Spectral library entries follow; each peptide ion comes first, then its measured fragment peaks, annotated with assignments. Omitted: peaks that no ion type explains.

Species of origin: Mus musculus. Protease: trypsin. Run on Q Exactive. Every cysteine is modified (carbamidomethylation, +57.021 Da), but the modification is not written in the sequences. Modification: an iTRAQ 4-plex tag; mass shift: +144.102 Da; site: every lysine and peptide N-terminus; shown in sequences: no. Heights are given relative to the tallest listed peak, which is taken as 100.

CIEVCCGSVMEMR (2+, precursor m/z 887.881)
104.05;8% (imm. M)
133.04;9% (imm. C(cam))
145.11;52% (cleaved tag)
158.09;15% (y1-NH3)
175.12;50% (y1)
261.09;8% (internal ME)
277.14;56% (a1)
289.13;13% (y2-NH3)
305.14;100% (b1)
306.16;50% (y2)
321.07;7% (internal CC)
378.09;9% (internal CCG)
390.23;8% (a2)
418.22;17% (b2)
465.12;8% (internal CCGS)
519.27;13% (a3)
547.27;61% (b3)
566.24;8% (y4)
618.34;6% (a4)
646.34;17% (b4)
806.37;8% (b5)
809.36;12% (y7)
969.39;12% (y8)
1092.44;5% (b8-H2O)
1129.43;26% (y9)
1228.50;25% (y10)
1339.52;5% (y11-H2O)
1357.54;15% (y11)
1470.62;10% (y12)
ID confidence: 0.99

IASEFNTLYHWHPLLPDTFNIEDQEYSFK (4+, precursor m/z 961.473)
110.07;44% (imm. H)
120.08;59% (imm. F)
136.08;27% (imm. Y)
145.11;30% (cleaved tag)
159.09;13% (imm. W)
183.15;20% (internal PL-CO)
211.14;27% (internal PL)
213.09;37% (internal PD)
235.12;13% (internal HP)
244.09;17% (internal DQ)
258.19;15% (b1)
262.12;15% (internal FN)
291.21;100% (y1)
296.12;35% (internal PDT-H2O)
296.15;12% (internal HW-CO)
314.13;40% (internal PDT)
324.14;21% (internal HW)
324.23;11% (internal PLL)
355.12;13% (internal EDQ-H2O)
373.13;12% (internal EDQ)
398.25;11% (b3-H2O)
416.26;13% (b3)
438.28;73% (y2)
461.20;16% (internal HWH)
525.32;93% (y3)
545.31;41% (b4)
575.25;28% (internal PDTFN)
660.84;38% (b10²⁺)
688.38;78% (y4)
692.38;24% (b5)
753.88;26% (b11²⁺)
799.41;15% (y5-H2O)
806.42;32% (b6)
817.42;30% (y5)
822.41;65% (b12²⁺)
870.93;11% (b13²⁺)
889.46;23% (b7-H2O)
907.47;35% (b7)
927.48;39% (b14²⁺)
945.48;18% (y6)
984.02;28% (b15²⁺)
1002.54;19% (b8-H2O)
1020.55;33% (b8)
1060.51;27% (y7)
1171.54;12% (y8-H2O)
1183.61;30% (b9)
1189.55;26% (y8)
1320.67;13% (b10)
ID confidence: 0.90